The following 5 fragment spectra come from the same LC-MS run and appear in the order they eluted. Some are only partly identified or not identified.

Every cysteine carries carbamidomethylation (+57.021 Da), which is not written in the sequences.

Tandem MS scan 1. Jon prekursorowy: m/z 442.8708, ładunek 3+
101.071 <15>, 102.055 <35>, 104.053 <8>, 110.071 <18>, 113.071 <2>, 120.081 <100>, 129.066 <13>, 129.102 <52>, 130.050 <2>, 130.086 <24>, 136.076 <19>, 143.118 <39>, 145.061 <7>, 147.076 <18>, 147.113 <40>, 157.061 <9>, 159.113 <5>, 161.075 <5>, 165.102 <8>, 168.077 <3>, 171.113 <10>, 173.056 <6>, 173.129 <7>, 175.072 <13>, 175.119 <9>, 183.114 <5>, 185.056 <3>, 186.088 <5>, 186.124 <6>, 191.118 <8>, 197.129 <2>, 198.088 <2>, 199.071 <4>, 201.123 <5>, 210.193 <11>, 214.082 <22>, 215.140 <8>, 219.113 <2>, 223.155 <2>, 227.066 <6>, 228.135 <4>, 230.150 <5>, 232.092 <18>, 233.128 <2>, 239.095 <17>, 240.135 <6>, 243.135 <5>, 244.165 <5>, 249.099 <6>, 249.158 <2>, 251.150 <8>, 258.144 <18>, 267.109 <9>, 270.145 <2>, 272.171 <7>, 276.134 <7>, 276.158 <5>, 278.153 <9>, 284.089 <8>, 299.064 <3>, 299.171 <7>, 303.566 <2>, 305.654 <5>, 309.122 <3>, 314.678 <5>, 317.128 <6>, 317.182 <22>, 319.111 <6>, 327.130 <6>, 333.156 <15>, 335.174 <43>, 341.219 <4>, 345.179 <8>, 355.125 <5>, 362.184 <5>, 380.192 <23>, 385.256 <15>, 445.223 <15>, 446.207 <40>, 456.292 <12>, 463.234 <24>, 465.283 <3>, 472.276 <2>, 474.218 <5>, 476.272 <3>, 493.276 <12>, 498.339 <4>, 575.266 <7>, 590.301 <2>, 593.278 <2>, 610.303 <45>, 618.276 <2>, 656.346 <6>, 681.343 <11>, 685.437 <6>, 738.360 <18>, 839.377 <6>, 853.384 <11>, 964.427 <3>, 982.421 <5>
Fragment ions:
* 147.113 = y1 +K
* 278.153 = y2 +M
* 335.174 = y3 +G
* 463.234 = y4 +Q
* 610.303 = y5 +F
* 305.654 = y5^2
* 681.343 = y6 +A
* 738.360 = y7 +G
* 853.384 = y8 +N[Deamidated]
* 982.421 = y9 +E
* 175.072 = b2 +SS
* 232.092 = b3 +G
* 345.179 = b4 +I
* 474.218 = b5 +E
* 129.102 = y1-H2O
* 130.086 = y1-NH3
* 445.223 = y4-H2O
* 446.207 = y4-NH3
* 593.278 = y5-NH3
* 964.427 = y9-H2O
* 157.061 = b2-H2O
* 214.082 = b3-H2O
* 147.076 = a2
* 317.182 = a4
* 129.066 = GA internal
* 143.118 = GI-CO internal
* 145.061 = SG internal
* 171.113 = GI internal
* 173.056 = N[Deamidated]G internal
* 186.088 = QG internal
* 191.118 = AF-CO internal
* 215.140 = IE-CO internal
* 219.113 = AF internal
* 240.135 = SGI-H2O internal
* 243.135 = IE internal
* 258.144 = SGI internal
* 276.134 = FQ internal
* 317.128 = QGM internal
* 333.156 = FQG internal
* 101.071 = immonium Q
* 102.055 = immonium E
* 104.053 = immonium M
* 120.081 = immonium F
Putative peptide: SSGIEN[Deamidated]GAFQGMK
How sure: 0.99
Modifications: deamidation on N6; Calculated mass: 1325.5922 Da; Protein's organism: Homo sapiens; Residues whose order the peaks leave open: none

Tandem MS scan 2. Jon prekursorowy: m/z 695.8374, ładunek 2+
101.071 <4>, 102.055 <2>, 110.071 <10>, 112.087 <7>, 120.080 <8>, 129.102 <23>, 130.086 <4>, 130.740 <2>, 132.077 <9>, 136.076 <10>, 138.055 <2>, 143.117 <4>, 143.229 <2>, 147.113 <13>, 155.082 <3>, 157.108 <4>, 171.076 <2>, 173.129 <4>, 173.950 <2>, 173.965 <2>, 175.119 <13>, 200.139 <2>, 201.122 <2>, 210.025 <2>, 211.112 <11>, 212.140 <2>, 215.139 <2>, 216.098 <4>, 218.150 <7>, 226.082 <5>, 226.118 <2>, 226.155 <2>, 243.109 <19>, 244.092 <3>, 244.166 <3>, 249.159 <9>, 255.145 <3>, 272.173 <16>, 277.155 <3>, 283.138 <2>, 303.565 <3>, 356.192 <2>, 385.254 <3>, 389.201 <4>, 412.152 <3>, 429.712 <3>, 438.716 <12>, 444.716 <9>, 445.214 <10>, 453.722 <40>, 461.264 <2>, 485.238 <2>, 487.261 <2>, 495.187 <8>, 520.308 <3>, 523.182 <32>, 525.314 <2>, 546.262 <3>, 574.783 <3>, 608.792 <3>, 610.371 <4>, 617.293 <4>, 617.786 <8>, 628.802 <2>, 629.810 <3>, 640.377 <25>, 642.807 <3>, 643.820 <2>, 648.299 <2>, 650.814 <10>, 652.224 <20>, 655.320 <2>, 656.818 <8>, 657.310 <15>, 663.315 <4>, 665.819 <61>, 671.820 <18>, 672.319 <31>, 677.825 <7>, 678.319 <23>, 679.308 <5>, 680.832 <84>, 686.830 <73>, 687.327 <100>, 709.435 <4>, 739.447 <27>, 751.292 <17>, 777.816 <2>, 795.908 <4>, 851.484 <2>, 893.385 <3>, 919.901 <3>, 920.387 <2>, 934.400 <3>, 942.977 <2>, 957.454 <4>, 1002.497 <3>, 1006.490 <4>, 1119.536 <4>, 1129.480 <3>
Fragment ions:
* 175.119 = y1 +R
* 272.173 = y2 +P
* 385.254 = y3 +L
* 640.377 = y6 +PSA
* 739.447 = y7 +V
* 574.783 = y10^2 +LE[Cation:Ca]E
* 243.109 = b2 +NQ
* 356.192 = b3 +L
* 523.182 = b4 +E[Cation:Ca]
* 652.224 = b5 +E
* 751.292 = b6 +V
* 157.108 = y1-H2O
* 255.145 = y2-NH3
* 525.314 = y5-H2O
* 629.810 = y11-H2O^2
* 226.082 = b2-NH3
* 495.187 = a4
* 686.830 = p-H2O^2
* 687.327 = p-NH3^2
* 101.071 = immonium Q
* 102.055 = immonium E
* 112.087 = immonium R-NH3
Putative peptide: NQLEEVPSALPR plus a calcium ion in place of two protons (+37.947 Da), site not determined
How sure: 0.90
Protein's organism: Homo sapiens

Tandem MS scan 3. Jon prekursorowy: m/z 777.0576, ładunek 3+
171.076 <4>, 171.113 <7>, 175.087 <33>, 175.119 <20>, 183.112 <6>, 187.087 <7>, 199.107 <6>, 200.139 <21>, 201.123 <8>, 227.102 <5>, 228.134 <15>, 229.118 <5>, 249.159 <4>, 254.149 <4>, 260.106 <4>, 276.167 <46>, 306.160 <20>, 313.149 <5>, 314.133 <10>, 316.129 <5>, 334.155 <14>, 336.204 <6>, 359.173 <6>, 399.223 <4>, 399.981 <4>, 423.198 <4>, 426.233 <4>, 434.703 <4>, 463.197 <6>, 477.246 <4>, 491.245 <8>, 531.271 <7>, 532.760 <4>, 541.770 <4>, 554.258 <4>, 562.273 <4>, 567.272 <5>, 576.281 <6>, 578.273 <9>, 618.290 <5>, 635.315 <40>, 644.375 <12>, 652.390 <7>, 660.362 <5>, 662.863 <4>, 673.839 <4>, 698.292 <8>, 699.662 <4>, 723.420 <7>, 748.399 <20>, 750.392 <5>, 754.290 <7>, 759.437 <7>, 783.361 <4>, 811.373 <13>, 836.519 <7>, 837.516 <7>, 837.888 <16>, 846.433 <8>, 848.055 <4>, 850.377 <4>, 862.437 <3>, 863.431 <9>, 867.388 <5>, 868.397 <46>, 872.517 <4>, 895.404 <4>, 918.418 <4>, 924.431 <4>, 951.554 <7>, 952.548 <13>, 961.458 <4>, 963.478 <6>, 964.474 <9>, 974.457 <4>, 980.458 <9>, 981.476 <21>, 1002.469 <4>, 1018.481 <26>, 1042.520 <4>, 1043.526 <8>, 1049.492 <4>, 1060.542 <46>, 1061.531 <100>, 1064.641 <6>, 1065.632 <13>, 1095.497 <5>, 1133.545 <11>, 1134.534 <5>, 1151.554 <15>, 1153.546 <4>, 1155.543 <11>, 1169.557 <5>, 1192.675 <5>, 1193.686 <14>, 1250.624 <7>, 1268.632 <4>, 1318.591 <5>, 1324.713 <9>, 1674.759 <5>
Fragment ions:
* 175.119 = y1 +R
* 276.167 = y2 +T
* 635.315 = y5 +PFD
* 748.399 = y6 +I
* 863.431 = y7 +N[Deamidated]
* 964.474 = y8 +T
* 1061.531 = y9 +P
* 531.271 = y9^2
* 336.204 = b3 +VVH
* 698.292 = b6 +CSD
* 811.373 = b7 +L
* 868.397 = b8 +G
* 434.703 = b8^2
* 981.476 = b9 +L
* 491.245 = b9^2
* 541.770 = b10^2 +T
* 1169.557 = b11 +S
* 1268.632 = b12 +V
* 618.290 = y5-NH3
* 1043.526 = y9-H2O
* 963.478 = b9-H2O
* 532.760 = b10-H2O^2
* 1151.554 = b11-H2O
* 576.281 = b11-H2O^2
* 1250.624 = b12-H2O
* 171.113 = LG internal
* 199.107 = PT internal
* 201.123 = DL-CO internal
* 229.118 = DL internal
* 314.133 = PTN[Deamidated] internal
* 399.223 = DLGL internal
Putative peptide: VVHCSDLGLTSVPTN[Deamidated]IPFDTR
How sure: 0.95
Modifications: deamidation on N15; Calculated mass: 2328.1420 Da; Protein's organism: Homo sapiens; Residues whose order the peaks leave open: V1-H3, C4-D6, P17-D19

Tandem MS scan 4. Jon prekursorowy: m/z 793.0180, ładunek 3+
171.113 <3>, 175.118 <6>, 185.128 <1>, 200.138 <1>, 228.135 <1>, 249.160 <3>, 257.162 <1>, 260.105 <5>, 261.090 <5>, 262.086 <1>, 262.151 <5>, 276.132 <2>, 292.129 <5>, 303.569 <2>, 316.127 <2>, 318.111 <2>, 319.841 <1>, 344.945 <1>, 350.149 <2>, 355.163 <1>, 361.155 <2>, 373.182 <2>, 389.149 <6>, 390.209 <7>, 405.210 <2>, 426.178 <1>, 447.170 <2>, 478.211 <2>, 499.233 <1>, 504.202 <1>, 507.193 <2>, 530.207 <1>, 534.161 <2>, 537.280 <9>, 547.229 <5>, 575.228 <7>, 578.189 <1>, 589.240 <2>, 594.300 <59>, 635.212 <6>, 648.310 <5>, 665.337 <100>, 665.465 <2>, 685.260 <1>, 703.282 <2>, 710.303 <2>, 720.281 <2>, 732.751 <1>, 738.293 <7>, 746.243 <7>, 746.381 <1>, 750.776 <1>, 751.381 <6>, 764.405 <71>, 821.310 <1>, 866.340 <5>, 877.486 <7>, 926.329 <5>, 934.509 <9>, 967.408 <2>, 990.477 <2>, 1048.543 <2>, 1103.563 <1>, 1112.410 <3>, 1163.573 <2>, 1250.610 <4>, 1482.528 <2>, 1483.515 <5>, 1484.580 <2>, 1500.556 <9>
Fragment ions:
* 175.118 = y1 +R
* 262.151 = y2 +S
* 390.209 = y3 +Q
* 537.280 = y4 +F
* 594.300 = y5 +G
* 665.337 = y6 +A
* 764.405 = y7 +V
* 877.486 = y8 +L
* 934.509 = y9 +G
* 1048.543 = y10 +N
* 1163.573 = y11 +N[Deamidated]
* 1250.610 = y12 +S
* 260.105 = b3 +AGM
* 389.149 = b4 +E
* 575.228 = b5 +W
* 738.293 = b6 +Y
* 866.340 = b7 +Q
* 967.408 = b8 +T
* 1500.556 = b13
* 373.182 = y3-NH3
* 648.310 = y6-NH3
* 720.281 = b6-H2O
* 1482.528 = b13-H2O
* 1483.515 = b13-NH3
* 361.155 = a4
* 547.229 = a5
* 171.113 = GL internal
* 228.135 = VAG internal
* 261.090 = ME internal
* 262.086 = TC internal
* 276.132 = FQ internal
* 292.129 = YQ internal
* 316.127 = EW internal
* 318.111 = GME internal
* 350.149 = WY internal
* 447.170 = MEW internal
* 478.211 = WYQ internal
Putative peptide: AGMEWYQTCSN[Deamidated]NGLVAGFQSR
How sure: 0.70
Alternatives: AGMEWYQTCSNN[Deamidated]GLVAGFQSR 0.25
Same sequence; the site is what is uncertain.
Protein's organism: Homo sapiens

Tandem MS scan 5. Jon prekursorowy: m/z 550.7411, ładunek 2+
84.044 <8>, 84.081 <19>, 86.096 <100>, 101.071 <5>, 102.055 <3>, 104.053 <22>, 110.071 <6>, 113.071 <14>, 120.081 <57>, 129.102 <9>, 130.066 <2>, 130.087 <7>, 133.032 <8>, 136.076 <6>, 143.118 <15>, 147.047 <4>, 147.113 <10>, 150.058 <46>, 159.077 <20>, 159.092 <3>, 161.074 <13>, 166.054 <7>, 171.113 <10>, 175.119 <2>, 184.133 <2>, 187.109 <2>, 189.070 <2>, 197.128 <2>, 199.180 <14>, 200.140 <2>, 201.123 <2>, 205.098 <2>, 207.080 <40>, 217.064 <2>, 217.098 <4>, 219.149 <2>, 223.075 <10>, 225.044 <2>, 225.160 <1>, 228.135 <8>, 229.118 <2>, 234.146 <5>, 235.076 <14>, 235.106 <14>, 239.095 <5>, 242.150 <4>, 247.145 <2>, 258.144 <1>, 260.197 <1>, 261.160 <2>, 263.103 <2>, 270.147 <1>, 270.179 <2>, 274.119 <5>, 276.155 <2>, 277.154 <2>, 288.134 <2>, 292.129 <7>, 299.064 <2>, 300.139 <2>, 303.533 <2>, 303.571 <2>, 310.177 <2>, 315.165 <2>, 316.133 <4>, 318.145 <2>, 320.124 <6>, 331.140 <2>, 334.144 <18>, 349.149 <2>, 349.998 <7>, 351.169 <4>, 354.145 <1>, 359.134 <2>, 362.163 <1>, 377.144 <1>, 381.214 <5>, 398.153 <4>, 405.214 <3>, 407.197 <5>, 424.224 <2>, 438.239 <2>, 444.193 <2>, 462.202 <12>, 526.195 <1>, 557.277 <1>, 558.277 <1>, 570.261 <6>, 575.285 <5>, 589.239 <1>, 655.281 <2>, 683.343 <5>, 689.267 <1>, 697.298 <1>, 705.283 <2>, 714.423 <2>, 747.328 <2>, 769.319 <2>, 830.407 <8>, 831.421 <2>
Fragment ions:
* 150.058 = y1 +M
* 207.080 = y2 +G
* 354.145 = y3 +F
* 526.195 = y5 +GN[Deamidated]
* 235.076 = b2 +M[Oxidation]S
* 334.144 = b3 +V
* 462.202 = b4 +Q
* 575.285 = b5 +L
* 747.328 = b7 +GN[Deamidated]
* 189.070 = y2-H2O
* 217.064 = b2-H2O
* 270.147 = b3-CH4SO
* 316.133 = b3-H2O
* 444.193 = b4-H2O
* 557.277 = b5-H2O
* 830.407 = b8-CH4SO
* 143.118 = LG-CO internal
* 171.113 = LG internal
* 187.109 = SV internal
* 200.140 = VQ-CO internal
* 205.098 = FG internal
* 228.135 = VQ internal
* 235.106 = N[Deamidated]F-CO internal
* 242.150 = QL internal
* 263.103 = N[Deamidated]F internal
* 315.165 = SVQ internal
* 320.124 = GN[Deamidated]F internal
* 377.144 = GN[Deamidated]FG internal
* 84.044 = immonium Q-NH3
* 86.096 = immonium L/I
* 101.071 = immonium Q
* 104.053 = immonium M
* 120.081 = immonium F
Putative peptide: M[Oxidation]SVQLGN[Deamidated]FGM
How sure: 0.98
Modifications: oxidation on M1 and deamidation on N7; Calculated mass: 1099.4678 Da; Protein's organism: Homo sapiens; Residues whose order the peaks leave open: M1-S2, G6-N7

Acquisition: Taxon: Homo sapiens. The sample: material: aortic valve leaflet; extract: 4 M guanidine hydrochloride extract (core matrisome), deglycosylated. Proteins were cut into peptides with trypsin. Precursors were fragmented using HCD; instrument: Q Exactive HF.